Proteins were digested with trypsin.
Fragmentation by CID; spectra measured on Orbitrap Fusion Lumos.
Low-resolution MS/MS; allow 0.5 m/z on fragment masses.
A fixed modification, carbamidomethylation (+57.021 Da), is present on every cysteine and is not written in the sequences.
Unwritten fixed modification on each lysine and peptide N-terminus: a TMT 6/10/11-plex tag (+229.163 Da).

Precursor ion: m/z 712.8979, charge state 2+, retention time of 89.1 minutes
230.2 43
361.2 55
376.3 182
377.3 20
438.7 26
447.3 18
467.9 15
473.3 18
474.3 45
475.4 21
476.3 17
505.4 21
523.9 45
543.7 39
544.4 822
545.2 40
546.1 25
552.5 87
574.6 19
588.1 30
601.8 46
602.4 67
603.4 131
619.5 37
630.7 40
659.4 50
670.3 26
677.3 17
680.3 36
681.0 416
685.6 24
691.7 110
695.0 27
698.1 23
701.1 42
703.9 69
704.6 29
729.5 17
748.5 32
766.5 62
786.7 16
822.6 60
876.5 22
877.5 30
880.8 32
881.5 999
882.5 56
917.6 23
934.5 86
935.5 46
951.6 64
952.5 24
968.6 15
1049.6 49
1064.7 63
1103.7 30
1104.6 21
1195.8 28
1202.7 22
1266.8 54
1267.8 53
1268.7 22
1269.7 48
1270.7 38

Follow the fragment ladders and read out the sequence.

Precursor m/z = 712.8979, charge = 2+, neutral mass = 1423.781 Da.

y ions, from the C-terminus, starting at water plus a proton (19.018):
y1 376.3: +357.3 = K(+229.16)
y2 447.3: +71.0 = A
y3 544.4: +97.1 = P
y4 659.4: +115.0 = D
y5 822.6: +163.2 = Y
y6 951.6: +129.0 = E
y7 1064.7: +113.1 = L/I
Taking the last y ion from MH+ leaves 360.1 = M with the terminal +229.16

b ladder, read from the N-terminal end, beginning with a proton (1.007):
b1 361.2: +360.2 = M with the terminal +229.16
b2 474.3: +113.1 = L/I
b3 603.4: +129.1 = E
b4 766.5: +163.1 = Y
b5 881.5: +115.0 = D
b7 1049.6: +168.1 = a gap consistent with A + P
Mass difference, last b ion to MH+ minus H2O: 357.2 = K(+229.16)

Match = MLEYDPAK, mass (calc.) = 1423.779 Da. The ladders do not distinguish L from I.

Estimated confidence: confident
Explained peaks:
mz,ion
376.3,y1
447.3,y2
544.4,y3
659.4,y4
822.6,y5
951.6,y6
1064.7,y7
361.2,b1
474.3,b2
603.4,b3
766.5,b4
881.5,b5
1049.6,b7
934.5,y6-17
748.5,b4-18
703.9,precursor-18(2+)
377.3,y1 M+1
882.5,b5 M+1
935.5,y6-17 M+1
952.5,y6 M+1